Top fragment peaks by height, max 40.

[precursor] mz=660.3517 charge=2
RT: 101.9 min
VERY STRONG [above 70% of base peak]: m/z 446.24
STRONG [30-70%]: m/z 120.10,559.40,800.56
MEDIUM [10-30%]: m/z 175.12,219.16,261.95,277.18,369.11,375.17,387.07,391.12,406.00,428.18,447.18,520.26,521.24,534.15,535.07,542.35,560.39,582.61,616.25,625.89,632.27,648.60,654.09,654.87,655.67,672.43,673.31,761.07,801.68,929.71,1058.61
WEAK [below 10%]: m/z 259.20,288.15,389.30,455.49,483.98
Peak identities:
y4: 446.24
immonium F: 120.10
y5: 559.40
y7: 800.56
y8: 929.71
b3: 391.12
y6: 672.43
b4: 520.26
b2: 261.95
y4-H2O: 428.18
y5 13C: 560.39
y7 13C: 801.68
y4 13C: 447.18
y9: 1058.61
y1: 175.12
y5-NH3: 542.35
y2: 288.15
y3: 389.30
Call: [+43.0058]-AFEEQLLGTLR
Posterior probability: 0.90
Modifications: carbamylation on the N-terminus
Explained intensity: 58%
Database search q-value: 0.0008
Source protein: ATP synthase subunit alpha (atpA, A9W2R3)
Location: 463-473
Taxon: Methylorubrum extorquens
Precursor neutral mass: 1318.689 Da
Order taken from the database: A1-F2

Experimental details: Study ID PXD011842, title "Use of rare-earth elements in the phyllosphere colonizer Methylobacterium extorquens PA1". Species of origin: Methylorubrum extorquens PA1. Experimental condition: strain: PA1; material: bacterial cells; setting: in planta (Arabidopsis thaliana phyllosphere). Protein cleavage by trypsin. MS instrument: Orbitrap Fusion | fragmentation: HCD. Fragment masses are of low resolution, good to about 0.5 m/z.